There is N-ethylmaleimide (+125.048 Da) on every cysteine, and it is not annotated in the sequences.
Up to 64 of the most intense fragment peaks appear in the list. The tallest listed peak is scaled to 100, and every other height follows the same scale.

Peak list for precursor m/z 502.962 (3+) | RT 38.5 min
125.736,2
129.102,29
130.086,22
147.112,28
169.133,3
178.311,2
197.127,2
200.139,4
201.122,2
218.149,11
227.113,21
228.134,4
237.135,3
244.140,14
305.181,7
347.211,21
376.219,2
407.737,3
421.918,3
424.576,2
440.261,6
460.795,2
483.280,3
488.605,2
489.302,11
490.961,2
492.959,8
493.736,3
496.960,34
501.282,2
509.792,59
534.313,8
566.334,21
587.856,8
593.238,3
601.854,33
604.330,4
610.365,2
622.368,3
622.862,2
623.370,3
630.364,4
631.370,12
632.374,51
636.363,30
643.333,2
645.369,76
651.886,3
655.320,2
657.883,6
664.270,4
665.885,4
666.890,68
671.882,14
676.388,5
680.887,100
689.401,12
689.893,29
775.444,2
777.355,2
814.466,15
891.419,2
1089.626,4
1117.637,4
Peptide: SRPVPRPLDLASAK, very high
Elemental formula: C66H115N21O19
Share of listed intensity explained: 75%
Cleavages seen: 9 of 13
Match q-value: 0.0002
Matched peaks: y1+ 147.112, y2+ 218.149, y3+ 305.181, y4+ 376.219, y5+ 489.302, y6+ 604.330, y8+ 814.466, y8++ 407.737, y10++ 534.313, y12++ 632.374, y12+++ 421.918, b2+ 244.140, b4+ 440.261, b6++ 347.211, b9++ 509.792, b10++ 566.334, b11++ 601.854, b12++ 645.369, b13++ 680.887, y1-H2O+ 129.102, y1-NH3+ 130.086, y2-H2O+ 200.139, y2-NH3+ 201.122, y12-H2O++ 623.370, b2-NH3+ 227.113, b6-NH3+ 676.388, b9-NH3++ 501.282, b12-H2O++ 636.363, b13-H2O++ 671.882, parent-H2O+++ 496.960, internal PV-CO 169.133, internal PV 197.127

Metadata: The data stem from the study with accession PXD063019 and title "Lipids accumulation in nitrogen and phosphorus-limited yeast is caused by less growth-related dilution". Organisms in this study: Yarrowia lipolytica and Rhodotorula toruloides. Protein cleavage by trypsin. Acquired with HCD fragmentation.